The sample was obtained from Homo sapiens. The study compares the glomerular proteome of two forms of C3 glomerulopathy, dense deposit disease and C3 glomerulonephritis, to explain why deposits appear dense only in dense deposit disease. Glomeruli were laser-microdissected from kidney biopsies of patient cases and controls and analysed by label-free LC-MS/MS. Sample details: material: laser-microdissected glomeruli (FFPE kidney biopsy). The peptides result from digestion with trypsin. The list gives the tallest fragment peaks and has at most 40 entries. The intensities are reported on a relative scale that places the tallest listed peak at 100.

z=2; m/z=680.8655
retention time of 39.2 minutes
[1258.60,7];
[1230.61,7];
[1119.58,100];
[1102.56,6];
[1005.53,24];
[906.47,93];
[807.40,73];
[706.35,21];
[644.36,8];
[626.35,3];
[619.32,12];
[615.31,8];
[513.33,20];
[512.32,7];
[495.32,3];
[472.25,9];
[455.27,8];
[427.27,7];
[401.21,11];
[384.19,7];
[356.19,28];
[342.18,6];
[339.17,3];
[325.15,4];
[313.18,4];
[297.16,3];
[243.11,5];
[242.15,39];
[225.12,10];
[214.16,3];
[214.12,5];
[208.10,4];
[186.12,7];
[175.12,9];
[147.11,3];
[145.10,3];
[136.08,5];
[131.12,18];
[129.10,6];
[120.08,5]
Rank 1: IQNVVTSFAPQ[+0.9840]R
Estimated confidence: high, 95%
Mods: deamidation on Q11 | Molecular formula: C60H97N17O19 | Theoretical neutral mass: 1359.7147 Da | Precursor error: +1.3 ppm | Cleavages seen: 9 of 11 | Protein match: Laminin subunit beta-2 (LAMB2, P55268) | Location: 108-119 | Order not fixed by the main ion series: I1-Q2, P10-Q11
Fragment annotation: 120.08 (imm. F), 175.12 (y(1)), 186.12 (int. NV-CO), 214.12 (int. NV), 214.16 (a(2)), 225.12 (b(2)-NH3), 242.15 (b(2)), 243.11 (int. QN), 313.18 (int. NVV), 339.17 (b(3)-NH3), 342.18 (int. QNV), 356.19 (b(3)), 384.19 (y(3)-NH3), 401.21 (y(3)), 472.25 (y(4)), 615.31 (y(11)-H2O++), 619.32 (y(5)), 706.35 (y(6)), 807.40 (y(7)), 906.47 (y(8)), 1005.53 (y(9)), 1102.56 (y(10)-NH3), 1119.58 (y(10)), 1230.61 (y(11)-NH3)